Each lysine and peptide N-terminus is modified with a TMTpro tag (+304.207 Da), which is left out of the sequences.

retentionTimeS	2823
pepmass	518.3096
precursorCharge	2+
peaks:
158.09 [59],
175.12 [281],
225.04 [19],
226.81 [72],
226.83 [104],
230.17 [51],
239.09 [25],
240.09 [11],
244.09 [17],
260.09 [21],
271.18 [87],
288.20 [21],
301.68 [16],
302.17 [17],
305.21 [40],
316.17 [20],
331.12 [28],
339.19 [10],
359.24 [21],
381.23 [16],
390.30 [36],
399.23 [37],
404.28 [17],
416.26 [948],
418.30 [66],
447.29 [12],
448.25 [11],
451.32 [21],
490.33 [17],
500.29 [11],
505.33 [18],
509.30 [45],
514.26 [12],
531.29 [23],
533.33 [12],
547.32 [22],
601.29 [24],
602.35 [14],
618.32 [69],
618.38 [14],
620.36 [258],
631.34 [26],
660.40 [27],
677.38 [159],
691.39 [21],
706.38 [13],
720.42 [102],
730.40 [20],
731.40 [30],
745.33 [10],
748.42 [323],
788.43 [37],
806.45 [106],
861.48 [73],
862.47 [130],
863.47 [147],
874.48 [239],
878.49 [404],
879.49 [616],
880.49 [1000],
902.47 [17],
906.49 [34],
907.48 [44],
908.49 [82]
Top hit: LSDGALR
Reliability: firm, 99%
Could also be: nothing close
Modifications: only the fixed ones
Chemical formula: C38[13C]7H79N11[15N]2O14
Precursor error: +0.1 ppm
Matched intensity: 43%
Residues whose order the peaks leave open: none
Fragment assignments: 416.26: y(4) | 748.42: b(5) | 175.12: y(1) | 620.36: b(3) | 677.38: b(4) | 720.42: a(5) | 271.18: y(2)-NH3 | 618.32: y(6) | 418.30: b(1) | 158.09: y(1)-NH3 | 509.30: p-H2O^2 | 305.21: intact tag | 399.23: y(4)-NH3 | 390.30: a(1) | 331.12: internal SDGA | 601.29: y(6)-NH3 | 531.29: y(5) | 288.20: y(2) | 260.09: internal SDG | 359.24: y(3) | 730.40: b(5)-H2O | 505.33: b(2) | 244.09: internal DGA | 602.35: b(3)-H2O | 514.26: y(5)-NH3

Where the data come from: The digesting enzyme was trypsin. These spectra were measured on Orbitrap Fusion Lumos.